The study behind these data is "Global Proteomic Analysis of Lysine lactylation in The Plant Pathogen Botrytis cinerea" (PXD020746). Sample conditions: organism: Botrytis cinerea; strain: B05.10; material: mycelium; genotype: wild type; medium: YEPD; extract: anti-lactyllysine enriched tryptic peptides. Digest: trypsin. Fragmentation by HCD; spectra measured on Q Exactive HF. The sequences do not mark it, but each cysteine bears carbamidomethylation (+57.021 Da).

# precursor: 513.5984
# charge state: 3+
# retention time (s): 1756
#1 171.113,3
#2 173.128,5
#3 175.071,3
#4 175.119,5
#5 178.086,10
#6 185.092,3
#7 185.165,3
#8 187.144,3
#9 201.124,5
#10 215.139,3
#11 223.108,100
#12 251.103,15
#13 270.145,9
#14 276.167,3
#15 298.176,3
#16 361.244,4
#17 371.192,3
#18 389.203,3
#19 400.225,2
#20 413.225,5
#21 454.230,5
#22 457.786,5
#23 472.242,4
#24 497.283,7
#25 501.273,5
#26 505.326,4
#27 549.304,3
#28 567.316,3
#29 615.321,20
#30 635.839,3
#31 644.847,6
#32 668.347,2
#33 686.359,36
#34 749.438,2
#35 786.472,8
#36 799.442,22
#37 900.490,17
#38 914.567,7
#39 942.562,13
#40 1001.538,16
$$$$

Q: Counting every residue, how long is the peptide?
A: 14 residues long.

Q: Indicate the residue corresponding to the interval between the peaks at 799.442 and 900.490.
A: The gap amounts to 101.048; the matching residue is threonine (T) at residue mass 101.048.

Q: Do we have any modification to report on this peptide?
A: No modification to report.

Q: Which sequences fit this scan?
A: SYSSLTTLATTHTR
Probability correct: 99%

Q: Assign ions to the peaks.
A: {"223.11": "a2+", "686.36": "y6+", "799.44": "y7+", "615.32": "y5+", "900.49": "y8+", "1001.54": "y9+", "251.10": "b2+", "644.85": "y12++", "413.23": "y3+", "501.27": "y9++", "175.12": "y1+", "201.12": "internal SL", "173.13": "internal SL-CO", "187.14": "internal LT-CO", "215.14": "internal LT", "635.84": "y12-H2O++", "276.17": "y2+", "389.20": "internal SSLT", "175.07": "internal SS", "549.30": "y10-NH3++", "668.35": "y6-H2O+", "400.23": "y7++"}